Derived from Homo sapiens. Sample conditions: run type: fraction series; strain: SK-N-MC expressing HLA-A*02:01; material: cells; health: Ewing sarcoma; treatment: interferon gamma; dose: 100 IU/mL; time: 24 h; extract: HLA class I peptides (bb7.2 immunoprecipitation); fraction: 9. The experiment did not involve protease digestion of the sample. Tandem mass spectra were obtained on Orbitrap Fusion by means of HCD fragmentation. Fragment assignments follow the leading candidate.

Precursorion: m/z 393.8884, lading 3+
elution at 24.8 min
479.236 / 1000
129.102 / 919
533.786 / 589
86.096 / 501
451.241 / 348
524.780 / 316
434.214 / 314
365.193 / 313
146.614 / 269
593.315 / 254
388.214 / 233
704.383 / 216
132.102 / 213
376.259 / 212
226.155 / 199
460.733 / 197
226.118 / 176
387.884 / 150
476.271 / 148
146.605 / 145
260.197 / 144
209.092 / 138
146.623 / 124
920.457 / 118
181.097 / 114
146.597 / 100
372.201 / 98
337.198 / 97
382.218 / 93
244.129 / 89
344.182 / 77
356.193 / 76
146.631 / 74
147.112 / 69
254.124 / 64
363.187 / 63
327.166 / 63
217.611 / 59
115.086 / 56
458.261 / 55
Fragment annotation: 479.24 (b(4)) | 86.10 (imm. L/I) | 451.24 (a(4)) | 524.78 (b(9)++) | 365.19 (b(3)) | 388.21 (precursor-NH3+++) | 704.38 (b(6)) | 132.10 (y(1)) | 226.16 (internal-PK) | 460.73 (b(8)++) | 387.88 (precursor-H2O+++) | 476.27 (y(4)) | 260.20 (y(2)) | 209.09 (b(2)) | 920.46 (b(8)) | 181.10 (a(2)) | 337.20 (a(3)) | 244.13 (internal-DK) | 344.18 (b(6)-NH3++) | 458.26 (y(4)-H2O)
Assignment: [-17.0265]-QPRNPKTDKL (99%)
PTMs: cyclisation to pyroglutamate on the N-terminus
Molecular formula: C51H86N16O16
Error: +2.2 ppm
Share of listed intensity explained: 55%
Source protein: Sodium/potassium-transporting ATPase subunit alpha-1 (ATP1A1, P05023)
Species: Homo sapiens
Observed mass: 1178.643 Da
Stretches of unproven order: Q1-P2, P5-K6, T7-D8